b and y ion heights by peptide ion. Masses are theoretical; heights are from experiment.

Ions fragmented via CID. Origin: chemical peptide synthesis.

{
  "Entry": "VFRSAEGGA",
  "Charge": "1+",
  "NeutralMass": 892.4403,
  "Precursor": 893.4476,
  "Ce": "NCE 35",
  "peak_list": [[403.25, 110, "b(3)"], [404.18, 10, "y(5)"], [490.28, 40, "b(4)"], [491.21, 30, "y(6)"], [561.31, 100, "b(5)"], [647.31, 110, "y(7)"], [690.36, 999, "b(6)"], [747.38, 90, "b(7)"], [794.38, 40, "y(8)"], [804.40, 110, "b(8)"]]
}

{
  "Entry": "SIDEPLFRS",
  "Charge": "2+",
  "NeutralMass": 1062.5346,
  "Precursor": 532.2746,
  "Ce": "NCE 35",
  "peak_list": [[201.12, 230, "b(2)"], [262.15, 110, "y(2)"], [310.18, 50, "y(5)(2+)"], [316.15, 150, "b(3)"], [409.22, 100, "y(3)"], [432.22, 60, "y(7)(2+)"], [445.19, 390, "b(4)"], [479.75, 719, "b(8)(2+)"], [488.76, 40, "y(8)(2+)"], [522.30, 50, "y(4)"], [542.25, 10, "b(5)"], [619.36, 909, "y(5)"], [655.33, 50, "b(6)"], [748.40, 180, "y(6)"], [802.40, 80, "b(7)"], [863.43, 999, "y(7)"]]
}

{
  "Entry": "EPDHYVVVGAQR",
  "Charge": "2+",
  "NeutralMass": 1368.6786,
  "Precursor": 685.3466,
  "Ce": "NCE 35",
  "peak_list": [[227.10, 10, "b(2)"], [303.18, 70, "y(2)"], [342.13, 430, "b(3)"], [374.21, 50, "y(3)"], [420.70, 40, "b(7)(2+)"], [431.24, 699, "y(4)"], [446.26, 30, "y(8)(2+)"], [470.23, 40, "b(8)(2+)"], [479.19, 110, "b(4)"], [514.79, 999, "y(9)(2+)"], [530.30, 270, "y(5)"], [534.26, 40, "b(10)(2+)"], [572.30, 559, "y(10)(2+)"], [598.29, 240, "b(11)(2+)"], [620.83, 929, "y(11)(2+)"], [629.37, 869, "y(6)"], [642.25, 260, "b(5)"], [728.44, 719, "y(7)"], [741.32, 90, "b(6)"], [840.39, 110, "b(7)"], [891.50, 480, "y(8)"], [939.46, 100, "b(8)"], [996.48, 30, "b(9)"], [1028.56, 40, "y(9)"], [1143.59, 60, "y(10)"]]
}

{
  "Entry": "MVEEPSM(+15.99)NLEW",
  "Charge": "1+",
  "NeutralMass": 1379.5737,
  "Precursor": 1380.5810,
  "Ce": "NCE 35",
  "peak_list": [[561.27, 30, "y(4)"], [673.29, 40, "b(6)"], [708.30, 40, "y(5)"], [820.32, 80, "b(7)"], [892.39, 999, "y(7)"], [934.36, 80, "b(8)"], [1021.43, 190, "y(8)"], [1047.45, 430, "b(9)"], [1150.47, 140, "y(9)"], [1176.49, 919, "b(10)"], [1249.54, 20, "y(10)"]]
}

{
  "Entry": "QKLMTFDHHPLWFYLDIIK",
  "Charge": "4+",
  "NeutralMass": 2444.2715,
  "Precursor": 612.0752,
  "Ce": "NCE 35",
  "peak_list": [[260.20, 22, "y(2)"], [301.67, 76, "b(5)(2+)"], [334.50, 54, "b(8)(3+)"], [373.28, 98, "y(3)"], [382.73, 261, "y(6)(2+)"], [450.23, 130, "b(11)(3+)"], [456.27, 380, "y(7)(2+)"], [488.31, 358, "y(4)"], [512.26, 174, "b(12)(3+)"], [527.96, 109, "y(12)(3+)"], [549.31, 532, "y(8)(2+)"], [561.28, 576, "b(13)(3+)"], [569.78, 98, "b(9)(2+)"], [601.39, 793, "y(5)"], [602.33, 282, "b(5)"], [605.85, 22, "y(9)(2+)"], [649.01, 33, "y(15)(3+)"], [653.33, 65, "b(15)(3+)"], [654.37, 271, "y(10)(2+)"], [674.85, 402, "b(11)(2+)"], [692.69, 65, "y(16)(3+)"], [722.90, 11, "y(11)(2+)"], [730.38, 98, "y(17)(3+)"], [764.46, 999, "y(6)"], [767.88, 239, "b(12)(2+)"], [773.08, 33, "y(18)(3+)"], [791.43, 119, "y(12)(2+)"], [841.42, 228, "b(13)(2+)"], [848.95, 65, "y(13)(2+)"], [864.43, 33, "b(7)"], [911.52, 413, "y(7)"], [922.95, 65, "b(14)(2+)"], [1037.01, 22, "b(16)(2+)"], [1093.55, 22, "b(17)(2+)"], [1097.60, 271, "y(8)"]]
}

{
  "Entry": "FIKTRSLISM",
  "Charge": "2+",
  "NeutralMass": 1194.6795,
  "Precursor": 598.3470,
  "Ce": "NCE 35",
  "peak_list": [[237.09, 43, "y(2)"], [261.16, 143, "b(2)"], [350.17, 29, "y(3)"], [468.27, 999, "y(8)(2+)"], [480.31, 100, "b(8)(2+)"], [523.82, 71, "b(9)(2+)"], [524.81, 29, "y(9)(2+)"], [706.39, 14, "y(6)"], [807.44, 71, "y(7)"], [846.52, 29, "b(7)"], [935.53, 342, "y(8)"], [959.60, 71, "b(8)"]]
}

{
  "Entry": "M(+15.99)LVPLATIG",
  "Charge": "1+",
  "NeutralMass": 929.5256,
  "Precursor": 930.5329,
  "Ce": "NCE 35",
  "peak_list": [[360.20, 30, "b(3)"], [457.25, 10, "b(4)"], [570.33, 30, "b(5)"], [571.34, 470, "y(6)"], [641.37, 180, "b(6)"], [670.41, 40, "y(7)"], [742.42, 300, "b(7)"], [783.50, 10, "y(8)"], [855.50, 999, "b(8)"]]
}

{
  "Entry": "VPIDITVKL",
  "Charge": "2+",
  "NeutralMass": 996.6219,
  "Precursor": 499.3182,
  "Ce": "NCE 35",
  "peak_list": [[197.13, 40, "b(2)"], [260.20, 50, "y(2)"], [310.21, 20, "b(3)"], [359.27, 20, "y(3)"], [401.26, 20, "y(7)(2+)"], [425.24, 60, "b(4)"], [433.77, 30, "b(8)(2+)"], [449.78, 999, "y(8)(2+)"], [460.31, 40, "y(4)"], [538.32, 20, "b(5)"], [573.40, 40, "y(5)"], [639.37, 40, "b(6)"], [688.42, 130, "y(6)"], [738.44, 90, "b(7)"], [801.51, 130, "y(7)"], [866.53, 60, "b(8)"], [898.56, 70, "y(8)"]]
}

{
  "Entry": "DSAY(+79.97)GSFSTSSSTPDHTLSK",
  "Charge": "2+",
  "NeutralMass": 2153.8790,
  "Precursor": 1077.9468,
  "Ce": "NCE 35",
  "peak_list": [[347.23, 20, "y(3)"], [448.28, 60, "y(4)"], [517.13, 50, "b(4)"], [536.77, 30, "y(10)(2+)"], [574.15, 50, "b(5)"], [585.34, 190, "y(5)"], [661.19, 40, "b(6)"], [700.36, 10, "y(6)"], [747.86, 20, "y(14)(2+)"], [791.37, 70, "y(15)(2+)"], [797.42, 599, "y(7)"], [808.25, 80, "b(7)"], [819.88, 160, "y(16)(2+)"], [854.31, 10, "b(16)(2+)"], [895.29, 50, "b(8)"], [898.46, 120, "y(8)"], [904.84, 50, "b(17)(2+)"], [961.38, 110, "b(18)(2+)"], [976.92, 90, "y(18)(2+)"], [985.49, 140, "y(9)"], [996.33, 110, "b(9)"], [1004.89, 10, "b(19)(2+)"], [1020.43, 999, "y(19)(2+)"], [1159.56, 150, "y(11)"], [1170.40, 60, "b(11)"], [1260.61, 150, "y(12)"], [1347.64, 190, "y(13)"], [1494.71, 30, "y(14)"], [1581.74, 10, "y(15)"], [1638.76, 50, "y(16)"]]
}

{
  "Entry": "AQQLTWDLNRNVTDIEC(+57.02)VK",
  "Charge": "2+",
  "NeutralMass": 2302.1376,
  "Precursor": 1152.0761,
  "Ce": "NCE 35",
  "peak_list": [[328.16, 11, "b(3)"], [406.21, 220, "y(3)"], [441.25, 55, "b(4)"], [535.25, 187, "y(4)"], [542.29, 88, "b(5)"], [613.82, 33, "b(10)(2+)"], [617.32, 11, "y(10)(2+)"], [648.34, 823, "y(5)"], [670.84, 44, "b(11)(2+)"], [720.37, 77, "b(12)(2+)"], [728.37, 55, "b(6)"], [730.88, 33, "y(12)(2+)"], [763.37, 220, "y(6)"], [770.90, 33, "b(13)(2+)"], [788.39, 22, "y(13)(2+)"], [828.41, 176, "b(14)(2+)"], [843.40, 176, "b(7)"], [864.41, 307, "y(7)"], [881.43, 44, "y(14)(2+)"], [884.95, 99, "b(15)(2+)"], [931.96, 132, "y(15)(2+)"], [949.47, 44, "b(16)(2+)"], [956.48, 55, "b(8)"], [963.48, 110, "y(8)"], [988.50, 143, "y(16)(2+)"], [1029.49, 55, "b(17)(2+)"], [1052.53, 165, "y(17)(2+)"], [1070.53, 121, "b(9)"], [1077.52, 132, "y(9)"], [1079.02, 252, "b(18)(2+)"], [1116.56, 285, "y(18)(2+)"], [1226.63, 187, "b(10)"], [1233.63, 77, "y(10)"], [1340.67, 143, "b(11)"], [1347.67, 110, "y(11)"], [1439.74, 439, "b(12)"], [1460.75, 549, "y(12)"], [1540.79, 230, "b(13)"], [1575.78, 176, "y(13)"], [1655.81, 999, "b(14)"], [1761.86, 77, "y(14)"], [1768.90, 274, "b(15)"], [1862.91, 77, "y(15)"], [1897.94, 252, "b(16)"], [1975.99, 22, "y(16)"]]
}

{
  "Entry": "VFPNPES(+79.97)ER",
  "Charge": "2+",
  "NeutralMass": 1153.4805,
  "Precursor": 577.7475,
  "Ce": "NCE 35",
  "peak_list": [[247.14, 40, "b(2)"], [406.15, 200, "y(6)(2+)"], [454.68, 999, "y(7)(2+)"], [528.21, 270, "y(8)(2+)"], [555.29, 10, "b(5)"], [697.26, 50, "y(5)"], [811.30, 20, "y(6)"], [908.35, 140, "y(7)"]]
}

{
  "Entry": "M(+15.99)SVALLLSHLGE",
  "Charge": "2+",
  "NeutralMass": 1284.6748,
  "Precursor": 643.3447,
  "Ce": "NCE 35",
  "peak_list": [[205.08, 89, "y(2)"], [235.07, 144, "b(2)"], [318.17, 189, "y(3)"], [328.17, 22, "y(6)(2+)"], [334.14, 333, "b(3)"], [384.72, 33, "y(7)(2+)"], [405.18, 166, "b(4)"], [441.26, 44, "y(8)(2+)"], [455.22, 411, "y(4)"], [476.78, 55, "y(9)(2+)"], [484.77, 500, "b(9)(2+)"], [518.26, 178, "b(5)"], [526.31, 122, "y(10)(2+)"], [541.31, 155, "b(10)(2+)"], [542.26, 999, "y(5)"], [569.82, 577, "b(11)(2+)"], [631.35, 355, "b(6)"], [655.34, 677, "y(6)"], [744.43, 411, "b(7)"], [768.43, 721, "y(7)"], [831.46, 222, "b(8)"], [881.51, 455, "y(8)"], [952.55, 921, "y(9)"], [968.52, 433, "b(9)"], [1051.61, 166, "y(10)"], [1081.61, 333, "b(10)"], [1138.63, 266, "b(11)"]]
}

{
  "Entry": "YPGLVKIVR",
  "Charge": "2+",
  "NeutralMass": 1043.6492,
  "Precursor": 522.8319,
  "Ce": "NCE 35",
  "peak_list": [[175.12, 30, "y(1)"], [261.12, 40, "b(2)"], [274.19, 20, "y(2)"], [318.14, 40, "b(3)"], [364.26, 20, "y(6)(2+)"], [387.27, 60, "y(3)"], [392.77, 250, "y(7)(2+)"], [431.23, 60, "b(4)"], [441.30, 999, "y(8)(2+)"], [515.37, 200, "y(4)"], [530.30, 30, "b(5)"], [614.43, 260, "y(5)"], [658.39, 20, "b(6)"], [727.52, 70, "y(6)"], [771.48, 10, "b(7)"], [784.54, 300, "y(7)"], [870.54, 50, "b(8)"], [881.59, 40, "y(8)"]]
}

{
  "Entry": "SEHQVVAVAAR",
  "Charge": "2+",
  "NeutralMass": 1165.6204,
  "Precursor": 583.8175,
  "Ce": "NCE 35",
  "peak_list": [[175.12, 10, "y(1)"], [246.16, 20, "y(2)"], [317.19, 70, "y(3)"], [354.14, 100, "b(3)"], [416.26, 70, "y(4)"], [475.78, 999, "y(9)(2+)"], [482.20, 190, "b(4)"], [487.30, 180, "y(5)"], [540.30, 10, "y(10)(2+)"], [586.37, 20, "y(6)"], [680.34, 100, "b(6)"], [685.44, 390, "y(7)"], [751.37, 50, "b(7)"], [813.49, 380, "y(8)"], [850.44, 70, "b(8)"], [921.48, 30, "b(9)"], [950.55, 30, "y(9)"], [992.52, 20, "b(10)"]]
}